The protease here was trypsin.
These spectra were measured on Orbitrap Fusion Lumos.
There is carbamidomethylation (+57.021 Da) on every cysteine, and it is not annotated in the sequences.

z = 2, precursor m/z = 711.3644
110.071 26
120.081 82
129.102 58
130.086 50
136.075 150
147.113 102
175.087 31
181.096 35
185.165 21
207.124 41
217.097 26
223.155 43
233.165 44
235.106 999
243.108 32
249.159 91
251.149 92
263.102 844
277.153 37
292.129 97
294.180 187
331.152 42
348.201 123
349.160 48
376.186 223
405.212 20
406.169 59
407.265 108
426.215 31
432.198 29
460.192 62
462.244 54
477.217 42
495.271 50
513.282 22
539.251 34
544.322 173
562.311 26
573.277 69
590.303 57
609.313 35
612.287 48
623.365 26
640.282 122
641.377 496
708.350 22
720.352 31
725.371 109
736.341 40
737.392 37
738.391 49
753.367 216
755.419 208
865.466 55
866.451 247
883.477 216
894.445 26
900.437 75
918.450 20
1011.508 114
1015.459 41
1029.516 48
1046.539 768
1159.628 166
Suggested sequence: DFIYQNPHIFK
ID confidence: 99%
Modified residues: none; Calculated monoisotopic mass: 1420.7139 Da; Explained intensity: 79%; Bond coverage: 9 of 10; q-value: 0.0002; Neutral mass: 1420.714 Da
Assignments: 235.11 a2, 263.10 b2, 1046.54 y8, 641.38 y5, 866.45 y7-17, 376.19 b3, 883.48 y7, 755.42 y6, 294.18 y2, 544.32 y4, 1159.63 y9, 136.08 Imm-Y, 348.20 int(PHI), 407.27 y3, 147.11 y1, 292.13 int(YQ), 251.15 int(HI), 120.08 Imm-F, 406.17 int(YQN), 129.10 y1-18, 462.24 int(NPHI), 130.09 y1-17, 495.27 int(PHIF), 738.39 y6-17, 349.16 int(NPH), 1029.52 y8-17, 223.16 int(HI-28), 477.22 int(QNPH), 1015.46 b8, 277.15 y2-17, 539.25 b4, 243.11 int(QN), 110.07 Imm-H, 405.21 int(IYQ)